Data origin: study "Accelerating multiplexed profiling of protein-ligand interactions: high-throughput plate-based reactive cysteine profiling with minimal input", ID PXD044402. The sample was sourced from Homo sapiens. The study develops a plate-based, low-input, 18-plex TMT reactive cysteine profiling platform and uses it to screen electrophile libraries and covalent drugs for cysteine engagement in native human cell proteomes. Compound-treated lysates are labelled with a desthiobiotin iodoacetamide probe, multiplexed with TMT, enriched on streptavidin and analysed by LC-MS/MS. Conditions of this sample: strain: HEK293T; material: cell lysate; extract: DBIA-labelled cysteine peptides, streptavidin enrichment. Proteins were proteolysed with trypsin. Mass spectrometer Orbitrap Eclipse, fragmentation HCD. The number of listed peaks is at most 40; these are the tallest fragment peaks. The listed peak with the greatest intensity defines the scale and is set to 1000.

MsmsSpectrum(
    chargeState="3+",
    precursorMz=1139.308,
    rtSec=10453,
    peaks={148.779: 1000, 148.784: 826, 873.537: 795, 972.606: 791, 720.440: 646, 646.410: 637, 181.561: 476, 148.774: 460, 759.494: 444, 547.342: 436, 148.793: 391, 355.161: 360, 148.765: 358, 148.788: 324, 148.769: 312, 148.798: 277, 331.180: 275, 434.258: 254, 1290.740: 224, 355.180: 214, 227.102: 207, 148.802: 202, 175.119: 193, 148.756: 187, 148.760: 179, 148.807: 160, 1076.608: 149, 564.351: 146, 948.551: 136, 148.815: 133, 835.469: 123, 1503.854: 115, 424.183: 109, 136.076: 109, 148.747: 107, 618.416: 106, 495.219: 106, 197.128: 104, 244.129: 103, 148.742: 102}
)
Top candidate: (tmtpro)-EIVINVPEQSAVTLDNVTLQIDGVLYLR (firm, 99%)
Theoretical neutral mass: 3414.8935 Da | Bond coverage: 14 of 27 | Neutral mass: 3414.902 Da | Order taken from the database: P7-D15, N16-V17, T18-L19, G23-V24, L25-L27
Ion assignments:
m/z 873.537: b5
m/z 972.606: b6
m/z 720.440: y6
m/z 646.410: b3
m/z 759.494: b4
m/z 547.342: b2
m/z 355.161: PEQ internal
m/z 434.258: b1
m/z 1290.740: y11
m/z 227.102: PE internal
m/z 175.119: y1
m/z 1076.608: y9
m/z 564.351: y4
m/z 948.551: y8
m/z 835.469: y7
m/z 1503.854: y13
m/z 136.076: immonium Y
m/z 618.416: a3
m/z 197.128: VP internal